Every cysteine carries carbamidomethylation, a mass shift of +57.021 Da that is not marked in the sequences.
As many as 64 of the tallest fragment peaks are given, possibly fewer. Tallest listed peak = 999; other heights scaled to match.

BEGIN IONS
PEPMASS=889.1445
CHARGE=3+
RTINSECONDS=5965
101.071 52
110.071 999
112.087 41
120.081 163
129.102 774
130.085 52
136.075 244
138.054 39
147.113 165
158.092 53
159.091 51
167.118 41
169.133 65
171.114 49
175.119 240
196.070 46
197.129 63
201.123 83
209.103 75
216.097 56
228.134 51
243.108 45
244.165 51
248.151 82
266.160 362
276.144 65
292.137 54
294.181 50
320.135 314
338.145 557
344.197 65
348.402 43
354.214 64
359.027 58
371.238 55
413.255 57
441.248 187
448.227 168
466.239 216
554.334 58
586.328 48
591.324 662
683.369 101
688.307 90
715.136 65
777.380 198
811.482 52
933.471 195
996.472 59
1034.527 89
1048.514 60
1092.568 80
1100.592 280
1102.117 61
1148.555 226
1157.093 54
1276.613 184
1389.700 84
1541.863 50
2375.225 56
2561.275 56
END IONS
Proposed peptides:
1. EAHKPPVFIEKLQNTGVADGYPVR (90%)
Theoretical neutral mass: 2664.4024 Da
Precursor error: +3.5 ppm
Explained intensity: 73%
Bonds covered: 11 of 23
Source protein: Palladin (PALLD, Q8WX93)
Location: 1229-1252
Taxon: Homo sapiens
Measured neutral mass: 2664.412 Da
Residues whose order the peaks leave open: E1-H3, P5-K11, G16-V17, A18-D19, G20-Y21, P22-V23
Peak assignments: 175.119 is y1 | 371.238 is y3 | 591.324 is y5 | 777.380 is y7 | 933.471 is y9 | 1034.527 is y10 | 1148.555 is y11 | 1276.613 is y12 | 1389.700 is y13 | 1100.592 is y20²⁺ | 338.145 is b3 | 466.239 is b4 | 158.092 is y1-NH3 | 354.214 is y3-NH3 | 320.135 is b3-H2O | 448.227 is b4-H2O | 2375.225 is b22-NH3 | 169.133 is internal PV-CO | 171.114 is internal VA | 197.129 is internal PV | 209.103 is internal AH | 216.097 is internal NT | 228.134 is internal GVA | 243.108 is internal QN | 266.160 is internal HK | 294.181 is internal PPV | 344.197 is internal PVF | 441.248 is internal PPVF | 554.334 is internal PPVFI | 683.369 is internal PPVFIE | 101.071 is imm Q | 110.071 is imm H | 112.087 is imm R-NH3 | 120.081 is imm F | 136.075 is imm Y

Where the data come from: The sample material stems from Homo sapiens. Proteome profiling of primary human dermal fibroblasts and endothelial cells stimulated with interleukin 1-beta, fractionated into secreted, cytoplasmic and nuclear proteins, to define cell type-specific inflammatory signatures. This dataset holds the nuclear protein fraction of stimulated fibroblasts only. Recorded for this sample: material: fibroblast cells; treatment: interleukin 1-beta; extract: nuclear protein fraction; method: data-dependent LC-MS/MS, Q Exactive, label-free. Cleavage enzyme: trypsin. Frag. method: HCD.